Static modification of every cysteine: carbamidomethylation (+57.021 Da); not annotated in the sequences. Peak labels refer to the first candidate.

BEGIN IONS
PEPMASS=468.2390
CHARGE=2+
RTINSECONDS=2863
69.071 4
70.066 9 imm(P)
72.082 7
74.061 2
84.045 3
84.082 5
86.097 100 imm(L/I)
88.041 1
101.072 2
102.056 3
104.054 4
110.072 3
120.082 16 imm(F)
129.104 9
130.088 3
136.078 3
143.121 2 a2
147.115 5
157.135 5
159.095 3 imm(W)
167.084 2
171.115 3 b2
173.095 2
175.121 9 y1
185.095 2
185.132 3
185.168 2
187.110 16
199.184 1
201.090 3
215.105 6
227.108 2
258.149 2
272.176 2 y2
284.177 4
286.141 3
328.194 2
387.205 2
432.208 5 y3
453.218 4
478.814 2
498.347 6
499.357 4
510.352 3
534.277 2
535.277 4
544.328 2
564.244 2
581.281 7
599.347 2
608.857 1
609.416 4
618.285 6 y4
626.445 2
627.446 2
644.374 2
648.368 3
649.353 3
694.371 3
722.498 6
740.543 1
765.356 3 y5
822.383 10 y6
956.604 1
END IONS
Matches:
- IGFWCPR (0.90)
Modified residues: only the fixed ones | Chemical formula: C44H62N12O9S | Calculated mass: 934.4483 Da | Mass error: +16.1 ppm | Explained intensity: 48% | Bond coverage: 6 of 6 | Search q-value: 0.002 | Source protein: Frizzled-6 (FZD6, O60353) | Species: Homo sapiens | Neutral mass: 934.463 Da | Specificity: one end was not made by the enzyme | Residues the ladder does not order: none

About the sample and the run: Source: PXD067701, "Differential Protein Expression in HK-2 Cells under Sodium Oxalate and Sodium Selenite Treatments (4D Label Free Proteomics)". Organism of origin: Homo sapiens. The sample: strain: HK-2; material: cells. Enzymatic digestion was performed using trypsin. Measured on Q Exactive (HCD).